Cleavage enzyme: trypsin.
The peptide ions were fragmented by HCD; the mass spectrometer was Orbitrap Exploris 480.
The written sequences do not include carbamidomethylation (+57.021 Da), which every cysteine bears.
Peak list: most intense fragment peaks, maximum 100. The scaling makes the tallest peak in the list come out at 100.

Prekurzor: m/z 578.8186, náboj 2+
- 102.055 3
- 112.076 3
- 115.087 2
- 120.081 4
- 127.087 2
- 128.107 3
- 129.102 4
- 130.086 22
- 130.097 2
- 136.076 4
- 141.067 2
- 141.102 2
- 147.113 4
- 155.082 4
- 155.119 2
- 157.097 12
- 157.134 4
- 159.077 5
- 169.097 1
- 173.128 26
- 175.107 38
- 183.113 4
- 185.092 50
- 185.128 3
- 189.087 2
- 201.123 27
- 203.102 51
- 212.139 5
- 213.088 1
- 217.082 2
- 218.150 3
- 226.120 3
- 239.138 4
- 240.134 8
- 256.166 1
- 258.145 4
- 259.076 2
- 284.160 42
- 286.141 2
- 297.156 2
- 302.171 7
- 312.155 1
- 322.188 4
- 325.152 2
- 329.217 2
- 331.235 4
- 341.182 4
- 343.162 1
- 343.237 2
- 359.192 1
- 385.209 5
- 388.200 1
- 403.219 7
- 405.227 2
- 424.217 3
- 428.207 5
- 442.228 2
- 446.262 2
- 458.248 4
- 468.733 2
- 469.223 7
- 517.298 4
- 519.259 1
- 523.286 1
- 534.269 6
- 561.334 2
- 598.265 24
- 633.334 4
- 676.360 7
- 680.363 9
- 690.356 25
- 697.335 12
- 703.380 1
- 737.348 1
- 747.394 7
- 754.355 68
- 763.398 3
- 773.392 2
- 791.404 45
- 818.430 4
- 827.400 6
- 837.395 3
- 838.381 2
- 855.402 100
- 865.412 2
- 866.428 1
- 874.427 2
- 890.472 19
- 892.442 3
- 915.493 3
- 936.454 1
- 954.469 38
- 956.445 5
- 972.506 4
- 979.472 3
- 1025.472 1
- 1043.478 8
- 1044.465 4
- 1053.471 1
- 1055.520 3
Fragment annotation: y5 561.334 | y6 676.360 | y7 747.394 | y8 818.430 | y9 915.493 | y9^2+ 458.248 | y10 972.506 | b2 185.128 | a2 157.134
Hits:
* LAGPAADSSLVR	90%
Monoisotopic mass: 1155.6248 Da
Matched intensity: 4%
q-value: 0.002
Neutral mass: 1155.623 Da
Residues whose order the peaks leave open: L1-A2, S8-R12